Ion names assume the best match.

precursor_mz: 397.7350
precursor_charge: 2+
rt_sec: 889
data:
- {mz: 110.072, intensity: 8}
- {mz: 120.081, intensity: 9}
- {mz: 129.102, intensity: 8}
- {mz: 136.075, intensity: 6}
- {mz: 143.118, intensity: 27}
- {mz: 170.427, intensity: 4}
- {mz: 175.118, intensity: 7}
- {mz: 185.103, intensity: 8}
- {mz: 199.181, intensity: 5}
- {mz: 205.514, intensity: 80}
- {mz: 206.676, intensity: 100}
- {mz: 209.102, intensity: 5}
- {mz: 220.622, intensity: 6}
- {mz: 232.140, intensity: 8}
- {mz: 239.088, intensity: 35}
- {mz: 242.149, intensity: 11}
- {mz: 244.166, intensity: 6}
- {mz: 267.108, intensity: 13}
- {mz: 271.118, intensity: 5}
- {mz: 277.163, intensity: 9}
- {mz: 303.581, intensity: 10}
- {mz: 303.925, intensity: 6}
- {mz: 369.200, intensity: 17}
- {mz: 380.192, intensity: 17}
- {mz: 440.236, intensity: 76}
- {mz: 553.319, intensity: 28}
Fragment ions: 175.118 -> y1+; 232.140 -> y2+; 369.200 -> y3+; 440.236 -> y4+; 220.622 -> y4++; 553.319 -> y5+; 277.163 -> y5++; 242.149 -> b3+; 110.072 -> imm. H
Proposed peptide: AGLIAHGR (confident)
PTMs: none
Precursor mass error: -0.5 ppm
Explained intensity: 33%
Cleavages seen: 5 of 7
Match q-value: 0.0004
Residues whose order the peaks leave open: A1-L3

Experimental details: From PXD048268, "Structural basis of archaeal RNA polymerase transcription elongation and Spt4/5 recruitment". The sample was prepared from Pyrococcus furiosus. His-tag pulldown on MagneHis beads from lysed cells, acetone precipitation, SDS-PAGE with 23 gel slices, in-gel trypsin digestion, C18 nanoLC, Q Exactive HF DDA Top30; Mascot-merged results per lane. Experimental condition: material: His-tag affinity eluate from cell lysate; genotype: His-tagged rpoD (RNA polymerase subunit D); treatment: pulldown bait: His-tagged RNA polymerase; time: 12 hours growth; medium: half-strength SME with yeast extract, peptone, pyruvate; setting: 95 °C, anaerobic. The proteins were cleaved with trypsin. Instrument: Q Exactive HF.